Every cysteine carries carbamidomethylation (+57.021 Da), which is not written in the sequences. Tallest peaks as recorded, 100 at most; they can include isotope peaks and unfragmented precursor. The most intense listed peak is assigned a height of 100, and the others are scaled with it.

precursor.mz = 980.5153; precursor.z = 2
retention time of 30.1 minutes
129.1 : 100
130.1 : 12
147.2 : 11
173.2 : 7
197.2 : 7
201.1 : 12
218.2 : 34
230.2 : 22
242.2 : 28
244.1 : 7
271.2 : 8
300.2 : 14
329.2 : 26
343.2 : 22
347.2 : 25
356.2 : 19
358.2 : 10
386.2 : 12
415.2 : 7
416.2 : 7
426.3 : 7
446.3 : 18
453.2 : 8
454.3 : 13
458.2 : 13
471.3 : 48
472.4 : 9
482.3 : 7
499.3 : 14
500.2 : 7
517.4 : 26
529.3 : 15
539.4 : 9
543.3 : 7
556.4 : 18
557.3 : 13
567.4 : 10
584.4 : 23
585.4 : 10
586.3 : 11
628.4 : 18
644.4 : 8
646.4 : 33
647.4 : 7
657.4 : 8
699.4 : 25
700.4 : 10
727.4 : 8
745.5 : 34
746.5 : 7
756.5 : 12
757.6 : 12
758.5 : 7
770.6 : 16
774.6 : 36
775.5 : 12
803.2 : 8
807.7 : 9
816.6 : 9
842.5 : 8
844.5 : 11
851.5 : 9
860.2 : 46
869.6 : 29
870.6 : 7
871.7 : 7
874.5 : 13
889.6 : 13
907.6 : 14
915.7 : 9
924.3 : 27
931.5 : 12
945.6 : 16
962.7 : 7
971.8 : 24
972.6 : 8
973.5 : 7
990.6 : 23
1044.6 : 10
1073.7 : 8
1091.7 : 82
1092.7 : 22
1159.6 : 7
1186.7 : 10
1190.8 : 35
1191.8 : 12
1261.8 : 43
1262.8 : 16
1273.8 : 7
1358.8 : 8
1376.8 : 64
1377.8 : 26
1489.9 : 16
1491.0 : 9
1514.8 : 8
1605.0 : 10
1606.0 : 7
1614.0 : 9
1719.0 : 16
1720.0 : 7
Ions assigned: 147.2: y1, 218.2: y2, 347.2: y3, 446.3: y4, 517.4: y5, 646.4: y6, 774.6: y7, 889.6: y8, 990.6: y9, 1091.7: y10, 1190.8: y11, 1261.8: y12, 1376.8: y13, 1489.9: y14, 745.5: y14 2+, 1605.0: y15, 803.2: y15 2+, 1719.0: y16, 860.2: y16 2+, 924.3: y17 2+, 242.2: b2, 356.2: b3, 471.3: b4, 584.4: b5, 699.4: b6, 770.6: b7, 869.6: b8, 1186.7: b11, 1514.8: b14, 1614.0: b15, 807.7: b15 2+, 907.6: b17 2+, 129.1: y1-H2O, 628.4: y6-H2O, 756.5: y7-H2O, 871.7: y8-H2O, 1073.7: y10-H2O, 1358.8: y13-H2O, 453.2: b4-H2O, 454.3: b4-NH3, 567.4: b5-NH3, 556.4: a5, 971.8: p-H2O 2+, 472.4: b4 M+1, 585.4: b5 M+1, 647.4: y6 M+1, 700.4: b6 M+1, 775.5: y7 M+1, 870.6: b8 M+1, 1092.7: y10 M+1, 1191.8: y11 M+1, 1262.8: y12 M+1, 1377.8: y13 M+1, 1491.0: y14 M+1, 1606.0: y15 M+1, 1720.0: y16 M+1
Candidate sequences:
* LKNDIDAVTTDKEAVEAK | very high
Theoretical neutral mass: 1959.0161 Da; Error: -0.0 ppm; Explained intensity: 73%; Cleavages seen: 17 of 17; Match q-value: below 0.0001; From protein: Uncharacterized protein (TGME49_239300, S8GG84); Protein's organism: Toxoplasma gondii; Measured neutral mass: 1959.016 Da

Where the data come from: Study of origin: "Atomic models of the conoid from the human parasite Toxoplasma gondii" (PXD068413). The sample analysed here came from Toxoplasma gondii. Digestion: trypsin. The instrument in this experiment was Orbitrap Eclipse. The fragment scans are low resolution (about ±0.5 m/z).